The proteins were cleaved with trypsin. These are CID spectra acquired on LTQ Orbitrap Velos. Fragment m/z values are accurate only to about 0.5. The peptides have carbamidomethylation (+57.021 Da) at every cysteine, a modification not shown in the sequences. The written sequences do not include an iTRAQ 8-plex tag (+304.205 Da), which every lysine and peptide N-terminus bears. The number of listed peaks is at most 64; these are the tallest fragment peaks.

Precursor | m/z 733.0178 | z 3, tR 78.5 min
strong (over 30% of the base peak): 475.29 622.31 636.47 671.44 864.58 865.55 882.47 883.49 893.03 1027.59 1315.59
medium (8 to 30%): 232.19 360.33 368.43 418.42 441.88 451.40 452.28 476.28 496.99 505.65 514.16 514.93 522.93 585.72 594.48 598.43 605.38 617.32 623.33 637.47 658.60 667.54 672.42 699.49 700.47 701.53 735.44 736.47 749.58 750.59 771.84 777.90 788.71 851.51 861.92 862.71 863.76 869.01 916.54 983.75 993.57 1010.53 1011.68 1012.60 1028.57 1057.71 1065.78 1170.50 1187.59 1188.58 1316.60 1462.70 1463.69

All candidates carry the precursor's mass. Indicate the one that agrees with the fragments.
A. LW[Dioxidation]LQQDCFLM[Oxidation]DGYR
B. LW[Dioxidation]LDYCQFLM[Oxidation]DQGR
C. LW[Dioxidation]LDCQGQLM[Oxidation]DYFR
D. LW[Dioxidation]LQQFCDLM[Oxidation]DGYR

Candidate B.

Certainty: 90%
Fragment matches: y2+ at 232.19; y3+ at 360.33; y4+ at 475.29; y5+ at 622.31; y6+ at 735.44; y6++ at 368.43; y7+ at 882.47; y7++ at 441.88; y8+ at 1010.53; y9+ at 1170.50; y9++ at 585.72; y10++ at 667.54; b1+ at 418.42; b2+ at 636.47; b3+ at 749.58; b4+ at 864.58; b5+ at 1027.59; b6+ at 1187.59; b7+ at 1315.59; b8+ at 1462.70; b9++ at 788.71; b10++ at 861.92; b12++ at 983.75; y4+ iso1 at 476.28; y5+ iso1 at 623.33; b2+ iso1 at 637.47; b3+ iso1 at 750.59; b4+ iso1 at 865.55; y7+ iso1 at 883.49; b5+ iso1 at 1028.57; b6+ iso1 at 1188.58; b7+ iso1 at 1316.60; b8+ iso1 at 1463.69